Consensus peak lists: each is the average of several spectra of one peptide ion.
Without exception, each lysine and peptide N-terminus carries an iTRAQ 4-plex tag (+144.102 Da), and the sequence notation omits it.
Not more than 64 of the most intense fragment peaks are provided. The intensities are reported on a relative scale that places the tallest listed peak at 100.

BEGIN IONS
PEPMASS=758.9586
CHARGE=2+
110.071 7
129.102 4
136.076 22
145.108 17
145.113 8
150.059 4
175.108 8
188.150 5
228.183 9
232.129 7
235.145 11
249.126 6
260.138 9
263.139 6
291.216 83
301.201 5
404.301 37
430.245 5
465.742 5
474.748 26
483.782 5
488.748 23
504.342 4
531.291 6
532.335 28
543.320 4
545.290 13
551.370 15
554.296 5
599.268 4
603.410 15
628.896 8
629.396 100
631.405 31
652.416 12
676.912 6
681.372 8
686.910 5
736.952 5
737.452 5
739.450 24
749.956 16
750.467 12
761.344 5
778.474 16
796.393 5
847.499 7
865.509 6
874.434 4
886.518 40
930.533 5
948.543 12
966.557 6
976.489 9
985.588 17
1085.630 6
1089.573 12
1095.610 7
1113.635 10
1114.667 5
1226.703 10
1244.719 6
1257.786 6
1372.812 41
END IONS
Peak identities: 291.216: y1, 404.301: y2, 551.370: y3, 652.416: y4, 739.450: y5, 886.518: y6, 985.588: y7, 1257.786: y8, 629.396: y8²⁺, 260.138: b1, 532.335: b2, 631.405: b3, 778.474: b4, 865.509: b5, 966.557: b6, 483.782: b6²⁺, 1226.703: b8, 847.499: b5-H2O, 948.543: b6-H2O, 1095.610: b7-H2O, 504.342: a2, 603.410: a3, 749.956: p-H2O²⁺, 249.126: int(TF), 145.108: tag ion, 750.467: p-H2O²⁺ M+1
Best match: DKVFSTFLK - firm, 99%
PTMs: only the fixed ones | Elemental formula: C64[13C]9H117N14[15N]3O17 | Theoretical neutral mass: 1515.9026 Da | Backbone bonds with an ion: 8 of 8 | Residues the ladder does not order: none

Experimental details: The biological material was derived from Plasmodium falciparum. Fragmentation: HCD.